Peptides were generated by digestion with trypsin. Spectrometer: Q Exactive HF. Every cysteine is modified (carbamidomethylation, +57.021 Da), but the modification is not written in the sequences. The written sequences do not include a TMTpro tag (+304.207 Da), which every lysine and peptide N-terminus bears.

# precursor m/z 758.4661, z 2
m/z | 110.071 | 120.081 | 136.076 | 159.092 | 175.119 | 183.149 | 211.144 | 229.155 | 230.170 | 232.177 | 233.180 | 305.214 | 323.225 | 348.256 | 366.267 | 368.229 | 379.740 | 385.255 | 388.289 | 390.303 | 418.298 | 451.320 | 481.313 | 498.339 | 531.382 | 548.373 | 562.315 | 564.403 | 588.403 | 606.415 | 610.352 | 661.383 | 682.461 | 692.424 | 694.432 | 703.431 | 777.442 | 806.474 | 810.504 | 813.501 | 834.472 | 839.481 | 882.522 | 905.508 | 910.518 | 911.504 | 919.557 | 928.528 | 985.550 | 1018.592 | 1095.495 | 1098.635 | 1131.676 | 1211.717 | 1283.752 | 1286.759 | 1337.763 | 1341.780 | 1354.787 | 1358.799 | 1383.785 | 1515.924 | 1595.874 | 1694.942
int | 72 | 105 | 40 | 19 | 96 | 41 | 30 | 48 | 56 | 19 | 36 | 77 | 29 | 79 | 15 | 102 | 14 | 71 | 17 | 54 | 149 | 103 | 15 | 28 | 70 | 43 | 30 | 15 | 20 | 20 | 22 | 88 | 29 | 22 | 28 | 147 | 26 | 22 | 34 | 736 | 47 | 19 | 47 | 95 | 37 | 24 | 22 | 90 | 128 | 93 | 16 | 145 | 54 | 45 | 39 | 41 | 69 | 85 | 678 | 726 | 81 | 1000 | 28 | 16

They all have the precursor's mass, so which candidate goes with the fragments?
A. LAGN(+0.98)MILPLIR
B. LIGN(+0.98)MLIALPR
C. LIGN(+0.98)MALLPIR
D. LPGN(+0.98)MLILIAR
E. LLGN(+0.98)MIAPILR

C, peptide LIGN(+0.98)MALLPIR. Tally of matched b and y ions: 7 for A, 13 for B, 16 for C, 3 for D and 13 for E.

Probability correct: 0.99
Ion assignments: y_1 = 175.119, intact tag = 305.214, y_3-17 = 368.229, y_3 = 385.255, a_1 = 390.303, b_1 = 418.298, y_4-17 = 481.313, y_4 = 498.339, b_2 = 531.382, b_3 = 588.403, y_6 = 682.461, b_4 = 703.431, a_5 = 806.474, y_7 = 813.501, b_5 = 834.472, b_6 = 905.508, y_8-17 = 911.504, y_8 = 928.528, y_9 = 985.550, b_7 = 1018.592, y_10 = 1098.635, b_8 = 1131.676, prec = 1515.924